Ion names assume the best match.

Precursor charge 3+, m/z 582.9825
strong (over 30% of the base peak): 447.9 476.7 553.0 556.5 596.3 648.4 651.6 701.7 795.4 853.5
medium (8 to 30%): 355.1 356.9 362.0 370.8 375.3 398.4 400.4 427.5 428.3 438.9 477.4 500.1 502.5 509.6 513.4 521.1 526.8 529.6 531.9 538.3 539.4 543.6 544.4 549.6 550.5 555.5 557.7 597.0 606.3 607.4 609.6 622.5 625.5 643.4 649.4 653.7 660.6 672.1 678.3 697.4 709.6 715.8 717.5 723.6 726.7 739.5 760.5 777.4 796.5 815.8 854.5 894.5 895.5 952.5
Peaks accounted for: y3 = 375.3, y6 = 648.4, y7 = 795.4, y8 = 894.5, y8^2 = 447.9, y10^2 = 553.0, y11^2 = 596.3, y12^2 = 660.6, b4 = 428.3, b6 = 643.4, b8 = 853.5, b8^2 = 427.5, b9 = 952.5, b9^2 = 476.7, b10^2 = 550.5, y7-18 = 777.4, b5-18 = 538.3, y6 iso1 = 649.4, y7 iso1 = 796.5, b8 iso1 = 854.5, y8 iso1 = 895.5
Peptide: VSLQQSPLVM[+15.9949]SSVVEK (fairly confident)
PTMs: oxidation on M10 | Elemental formula: C75H131N19O26S | Matched intensity: 52% | Bond coverage: 7 of 15 | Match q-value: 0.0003

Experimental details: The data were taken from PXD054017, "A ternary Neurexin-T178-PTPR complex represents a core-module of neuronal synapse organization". The study's record names Mus musculus and Rattus norvegicus. Experimental condition: material: brain membrane fraction; treatment: affinity purification with anti-NXPH1; method: Orbitrap Elite, CID top10. Digest: trypsin. Dissociation method: CID. Fragments were measured at unit resolution, so match them within 0.5 m/z.